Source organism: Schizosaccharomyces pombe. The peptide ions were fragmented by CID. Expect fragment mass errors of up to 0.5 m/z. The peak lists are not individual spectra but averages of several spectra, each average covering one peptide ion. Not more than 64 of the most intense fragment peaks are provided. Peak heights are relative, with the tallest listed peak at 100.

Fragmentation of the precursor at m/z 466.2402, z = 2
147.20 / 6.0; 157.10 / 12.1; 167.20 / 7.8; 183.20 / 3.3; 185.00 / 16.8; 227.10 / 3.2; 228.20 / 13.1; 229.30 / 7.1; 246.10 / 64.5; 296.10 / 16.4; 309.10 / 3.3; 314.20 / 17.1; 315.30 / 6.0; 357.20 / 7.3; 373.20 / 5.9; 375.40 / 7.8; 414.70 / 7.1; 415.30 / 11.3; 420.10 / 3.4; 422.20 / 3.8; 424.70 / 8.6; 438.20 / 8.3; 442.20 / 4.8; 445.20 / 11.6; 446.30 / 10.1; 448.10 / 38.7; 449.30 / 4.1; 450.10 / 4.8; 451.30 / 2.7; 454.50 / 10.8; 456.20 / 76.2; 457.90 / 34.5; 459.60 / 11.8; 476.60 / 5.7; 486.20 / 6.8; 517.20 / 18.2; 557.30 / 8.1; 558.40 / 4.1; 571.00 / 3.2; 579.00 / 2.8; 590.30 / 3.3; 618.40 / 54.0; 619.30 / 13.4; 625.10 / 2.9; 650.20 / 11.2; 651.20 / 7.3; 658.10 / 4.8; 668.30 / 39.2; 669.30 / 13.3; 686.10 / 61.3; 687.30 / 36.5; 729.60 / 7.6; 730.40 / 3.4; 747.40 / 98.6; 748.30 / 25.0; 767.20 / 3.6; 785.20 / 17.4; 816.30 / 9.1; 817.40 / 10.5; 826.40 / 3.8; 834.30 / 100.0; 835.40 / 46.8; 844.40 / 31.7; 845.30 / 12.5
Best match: PSETAAEVK
Conf.: 0.99
Molecular formula: C39H66N10O16 | Calculated mass: 930.4658 Da | Intensity explained: 62% | Bond coverage: 8 of 8 | Protein: ATP synthase subunit H, mitochondrial (atp14, O59673) | Residues: 41-49 | Organism: Schizosaccharomyces pombe
Fragment ions:
147.20,y1
246.10,y2
517.20,y5
618.40,y6
747.40,y7
834.30,y8
185.00,b2
314.20,b3
415.30,b4
486.20,b5
557.30,b6
686.10,b7
785.20,b8
228.20,y2-H2O
357.20,y3-H2O
816.30,y8-H2O
817.40,y8-NH3
296.10,b3-H2O
668.30,b7-H2O
767.20,b8-H2O
157.10,a2
619.30,y6 M+1
669.30,b7-H2O M+1
748.30,y7 M+1
835.40,y8 M+1